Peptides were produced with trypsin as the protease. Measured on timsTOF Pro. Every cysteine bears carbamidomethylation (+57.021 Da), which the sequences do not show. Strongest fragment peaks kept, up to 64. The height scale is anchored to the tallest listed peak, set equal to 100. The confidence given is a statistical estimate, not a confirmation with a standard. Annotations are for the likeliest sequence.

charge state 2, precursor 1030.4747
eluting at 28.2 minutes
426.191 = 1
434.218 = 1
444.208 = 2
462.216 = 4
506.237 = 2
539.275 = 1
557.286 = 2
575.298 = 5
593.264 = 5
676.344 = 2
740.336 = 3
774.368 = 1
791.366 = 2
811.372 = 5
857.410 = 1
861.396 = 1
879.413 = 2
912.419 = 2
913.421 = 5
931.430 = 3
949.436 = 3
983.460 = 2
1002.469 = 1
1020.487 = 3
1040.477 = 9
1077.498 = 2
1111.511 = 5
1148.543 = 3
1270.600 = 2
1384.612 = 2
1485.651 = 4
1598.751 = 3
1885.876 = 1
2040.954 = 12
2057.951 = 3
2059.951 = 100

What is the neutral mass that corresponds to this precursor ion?
Neutral mass = 2 × (m/z − 1.00728) = 2058.935 Da.

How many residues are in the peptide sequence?
21 residues long.

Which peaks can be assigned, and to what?
b5-H2O at 444.21 | b5 at 462.22 | y4 at 506.24 | b6-H2O at 557.29 | b6 at 575.30 | y5 at 593.26 | b7 at 676.34 | y6 at 740.34 | b8 at 791.37 | y7 at 811.37 | y8 at 912.42 | b10-H2O at 931.43 | b10 at 949.44 | y9 at 983.46 | b11-H2O at 1002.47 | b11 at 1020.49 | y10 at 1040.48 | b12 at 1077.50 | y11 at 1111.51 | b13 at 1148.54 | y14 at 1384.61 | y15 at 1485.65 | y16 at 1598.75 | y19 at 1885.88 | precursor at 2059.95

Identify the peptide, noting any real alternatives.
SSSSLITDSAAGATAFSCAQK
Match confidence: 0.99
Competing matches: -

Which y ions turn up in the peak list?
y4, y5, y6, y7, y8, y9, y10, y11, y14, y15, y16 and y19.

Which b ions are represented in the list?
b5, b6, b7, b8, b10, b11, b12 and b13.

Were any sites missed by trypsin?
No site was missed.

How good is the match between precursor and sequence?
By calculation the m/z is 1030.4837, which means an error of -8.7 ppm.